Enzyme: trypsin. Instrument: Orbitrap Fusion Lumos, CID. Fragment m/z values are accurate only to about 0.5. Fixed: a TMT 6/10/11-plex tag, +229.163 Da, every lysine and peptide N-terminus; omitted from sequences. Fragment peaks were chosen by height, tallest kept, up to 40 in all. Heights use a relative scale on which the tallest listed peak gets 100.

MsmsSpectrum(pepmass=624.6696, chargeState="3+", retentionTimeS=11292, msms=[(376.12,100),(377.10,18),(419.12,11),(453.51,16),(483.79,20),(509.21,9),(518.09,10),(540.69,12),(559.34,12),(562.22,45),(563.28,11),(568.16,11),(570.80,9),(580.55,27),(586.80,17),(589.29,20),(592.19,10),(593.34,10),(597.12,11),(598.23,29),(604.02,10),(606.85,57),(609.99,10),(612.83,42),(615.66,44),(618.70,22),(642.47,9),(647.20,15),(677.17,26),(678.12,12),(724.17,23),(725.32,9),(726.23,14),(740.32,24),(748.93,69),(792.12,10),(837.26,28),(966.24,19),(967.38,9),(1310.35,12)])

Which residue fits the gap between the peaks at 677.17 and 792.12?
They sit 114.95 apart, and that matches aspartate (D) (residue mass 115.03).

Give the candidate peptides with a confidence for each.
FLSFLENDDWK, probability 0.99

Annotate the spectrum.
376.12 is y1+ | 419.12 is b5++ | 453.51 is y5++ | 483.79 is b6++ | 509.21 is y6-H2O++ | 518.09 is y6++ | 540.69 is b7++ | 562.22 is y2+ | 563.28 is y2+ iso1 | 589.29 is b8-H2O++ | 598.23 is b8++ | 618.70 is p-H2O+++ | 677.17 is y3+ | 678.12 is y3+ iso1 | 724.17 is b4+ | 725.32 is b4+ iso1 | 748.93 is b10++ | 792.12 is y4+ | 837.26 is b5+ | 966.24 is b6+ | 967.38 is b6+ iso1 | 1310.35 is b9+

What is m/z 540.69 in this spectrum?
m/z 540.69 is due to b7++, that is, the first 7 residues (FLSFLEN), charge 2+.

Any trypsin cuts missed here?
Zero missed sites.

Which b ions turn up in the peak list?
b4, b5, b6, b7, b8, b9 and b10.